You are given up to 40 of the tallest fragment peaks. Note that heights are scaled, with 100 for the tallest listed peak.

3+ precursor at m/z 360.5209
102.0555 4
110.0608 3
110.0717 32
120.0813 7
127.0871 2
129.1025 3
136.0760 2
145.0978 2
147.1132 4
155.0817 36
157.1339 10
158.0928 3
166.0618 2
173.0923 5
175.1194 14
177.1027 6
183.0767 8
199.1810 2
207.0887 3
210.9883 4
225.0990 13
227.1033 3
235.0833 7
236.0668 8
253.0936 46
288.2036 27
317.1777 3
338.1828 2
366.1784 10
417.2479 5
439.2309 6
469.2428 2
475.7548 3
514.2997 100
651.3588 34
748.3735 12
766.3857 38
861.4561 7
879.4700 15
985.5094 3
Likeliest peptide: EAIDHPEIR (prob. 99%)
Formula: C46H74N14O16; Monoisotopic mass: 1078.5407 Da; Cleavages seen: 8 of 8; Observed mass: 1078.541 Da; Order taken from the database: none
Fragment assignments:
| m/z | ion |
|---|---|
| 514.30 | y(4) |
| 253.09 | int DH |
| 766.39 | y(6) |
| 651.36 | y(5) |
| 110.07 | imm(H) |
| 288.20 | y(2) |
| 879.47 | y(7) |
| 175.12 | y(1) |
| 225.10 | int DH-28 |
| 748.37 | y(6)-18 |
| 366.18 | int IDH |
| 183.08 | b(2)-18 |
| 861.46 | y(7)-18 |
| 173.09 | a(2) |
| 417.25 | y(3) |
| 102.06 | a(1) |
| 158.09 | y(1)-17 |
| 475.75 | y(8)(2+) |
| 317.18 | y(5)-18(2+) |
| 227.10 | int PE |

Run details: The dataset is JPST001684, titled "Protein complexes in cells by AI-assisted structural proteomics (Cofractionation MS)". Organism: Bacillus subtilis subsp. subtilis str. 168. The sample: strain: 168. Protease used: trypsin. Acquired on Q Exactive.